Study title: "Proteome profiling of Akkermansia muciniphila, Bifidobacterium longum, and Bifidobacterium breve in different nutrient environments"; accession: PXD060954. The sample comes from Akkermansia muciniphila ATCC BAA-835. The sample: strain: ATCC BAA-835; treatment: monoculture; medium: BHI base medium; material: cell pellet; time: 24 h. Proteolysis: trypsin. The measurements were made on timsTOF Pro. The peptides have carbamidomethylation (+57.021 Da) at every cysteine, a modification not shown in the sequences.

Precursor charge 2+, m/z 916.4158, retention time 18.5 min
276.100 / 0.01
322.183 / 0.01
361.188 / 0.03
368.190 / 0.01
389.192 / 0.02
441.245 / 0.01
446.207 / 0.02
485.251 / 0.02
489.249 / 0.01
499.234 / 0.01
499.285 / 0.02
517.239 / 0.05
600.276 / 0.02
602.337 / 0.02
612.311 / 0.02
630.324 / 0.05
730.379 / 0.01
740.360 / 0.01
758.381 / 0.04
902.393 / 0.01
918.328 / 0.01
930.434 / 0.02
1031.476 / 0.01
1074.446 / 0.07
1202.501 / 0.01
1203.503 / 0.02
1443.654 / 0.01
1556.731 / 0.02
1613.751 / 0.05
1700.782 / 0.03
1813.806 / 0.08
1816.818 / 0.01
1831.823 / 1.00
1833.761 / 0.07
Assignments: 322.183 y2 | 485.251 y3 | 600.276 y4 | 902.393 y7 | 1074.446 y9 | 1202.501 y10 | 1443.654 y13 | 1556.731 y14 | 1613.751 y15 | 1700.782 y16 | 276.100 b3 | 389.192 b4 | 446.207 b5 | 517.239 b6 | 630.324 b7 | 758.381 b8 | 930.434 b10 | 1031.476 b11 | 499.234 b6-H2O | 612.311 b7-H2O | 361.188 a4 | 489.249 a6 | 1831.823 precursor | 1203.503 y10 M+1
First choice: MSGLGALQGDTSNDYFR
Estimated confidence: confident
Formula: C77H118N22O28S
Calculated mass: 1830.8207 Da
Mass error: -2.0 ppm
Matched intensity: 86%
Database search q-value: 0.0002
Organism: Akkermansia muciniphila
Observed mass: 1830.817 Da
Peptide ends: one end was not made by the enzyme
Order not shown by the fragments: G9-D10, S12-N13, F16-R17